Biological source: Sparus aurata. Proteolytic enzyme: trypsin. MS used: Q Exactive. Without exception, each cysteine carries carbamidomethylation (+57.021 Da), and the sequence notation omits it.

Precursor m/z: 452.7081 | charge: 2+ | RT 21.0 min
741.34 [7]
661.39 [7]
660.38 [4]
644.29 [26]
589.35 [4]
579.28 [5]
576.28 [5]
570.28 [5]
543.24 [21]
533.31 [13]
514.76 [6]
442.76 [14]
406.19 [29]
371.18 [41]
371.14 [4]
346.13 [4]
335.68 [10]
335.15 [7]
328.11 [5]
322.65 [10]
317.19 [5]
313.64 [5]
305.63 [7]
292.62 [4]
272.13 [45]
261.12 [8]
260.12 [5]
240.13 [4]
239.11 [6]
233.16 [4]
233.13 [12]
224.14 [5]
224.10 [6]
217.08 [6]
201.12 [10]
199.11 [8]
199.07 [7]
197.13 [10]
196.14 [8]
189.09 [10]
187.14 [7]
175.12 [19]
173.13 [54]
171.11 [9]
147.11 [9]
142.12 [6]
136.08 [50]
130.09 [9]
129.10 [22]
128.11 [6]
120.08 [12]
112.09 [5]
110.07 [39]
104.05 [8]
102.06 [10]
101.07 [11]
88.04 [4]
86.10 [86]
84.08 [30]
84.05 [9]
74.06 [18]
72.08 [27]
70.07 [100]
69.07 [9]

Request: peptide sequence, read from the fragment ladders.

The precursor at m/z 452.7081 with charge 2+ has a neutral mass of 903.402 Da.

y series, C-terminal residue first, counted from water plus a proton (19.018):
y1 175.12: +156.10 = R
y2 335.15: +160.03 = C(+57.02)
y3 406.19: +71.04 = A
y4 543.24: +137.05 = H
y5 644.29: +101.05 = T
y6 741.34: +97.05 = P
From: last y ion; to: whole peptide (MH+); difference: 163.07 = Y

Match: YPTHACR, calculated mass 903.402 Da.

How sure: 99%
Ions assigned:
70.07 → P immonium
74.06 → T immonium
110.07 → H immonium
112.09 → R-17 immonium
136.08 → Y immonium
171.11 → int PT-28
175.12 → y1
199.11 → int PT
233.13 → a2
239.11 → int TH
261.12 → b2
272.13 → y4(2+)
313.64 → y5-18(2+)
322.65 → y5(2+)
335.15 → y2
371.18 → y6(2+)
406.19 → y3
543.24 → y4
644.29 → y5
741.34 → y6